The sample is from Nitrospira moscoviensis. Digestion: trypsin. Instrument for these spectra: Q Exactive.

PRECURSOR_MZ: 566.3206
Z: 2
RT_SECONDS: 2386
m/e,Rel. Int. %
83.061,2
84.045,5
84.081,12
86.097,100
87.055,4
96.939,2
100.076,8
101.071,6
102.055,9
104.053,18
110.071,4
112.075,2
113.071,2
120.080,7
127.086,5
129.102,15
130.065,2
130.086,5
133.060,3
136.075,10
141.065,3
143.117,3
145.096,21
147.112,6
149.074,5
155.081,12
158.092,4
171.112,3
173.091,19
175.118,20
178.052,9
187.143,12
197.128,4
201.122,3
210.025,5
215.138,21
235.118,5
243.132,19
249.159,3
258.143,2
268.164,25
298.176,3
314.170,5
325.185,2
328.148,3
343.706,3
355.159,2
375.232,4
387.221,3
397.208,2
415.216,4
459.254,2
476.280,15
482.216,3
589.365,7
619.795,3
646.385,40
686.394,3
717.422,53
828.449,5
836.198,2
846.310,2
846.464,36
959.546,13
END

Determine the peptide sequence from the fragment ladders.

The precursor's neutral mass is 1130.627 Da, given m/z 566.3206 and charge 2+.

From a start of water plus a proton (19.018), the y ions read from the C-terminal end:
y1 175.118: +156.100 = R
y3 375.232: +200.114 = maybe L/I + S, or T + V; order not shown
y4 476.280: +101.048 = T
y5 589.365: +113.085 = L/I
y6 646.385: +57.020 = G
y7 717.422: +71.037 = A
y8 846.464: +129.042 = E
y9 959.546: +113.082 = L/I
Between the last y ion and the whole peptide (MH+): 172.09 = maybe A + T; order not shown

Reading the b ions from the N-terminus, with a proton (1.007) as the start:
b2 173.091: +172.084 = maybe A + T; order not shown
b4 415.216: +242.125 = maybe E + L/I, or K + N; order not shown

Reading, N- to C-terminus: (172.084 Da)LEAGLT(200.114 Da)R (unresolved stretches are given as masses). L = Leu or Ile.

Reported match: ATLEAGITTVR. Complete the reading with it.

172.084 Da is AT, whose residues add up to 172.085.
200.114 Da is TV, whose residues add up to 200.116.
Calculated mass 1130.630 Da; observed 1130.627 Da.

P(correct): 99%
Assignments: 84.045 imm E-H2O; 86.097 imm L/I; 102.055 imm E; 143.117 internal GI-CO; 145.096 a2; 155.081 b2-H2O; 158.092 y1-NH3; 171.112 internal GI; 173.091 b2; 175.118 y1; 187.143 internal TL-CO; 197.128 internal TL-H2O; 201.122 internal TV; 215.138 internal TL; 243.132 internal LE; 268.164 b3-H2O; 314.170 internal LEA; 375.232 y3; 387.221 a4; 397.208 b4-H2O; 415.216 b4; 459.254 y4-NH3; 476.280 y4; 589.365 y5; 646.385 y6; 717.422 y7; 828.449 y8-H2O; 846.464 y8; 959.546 y9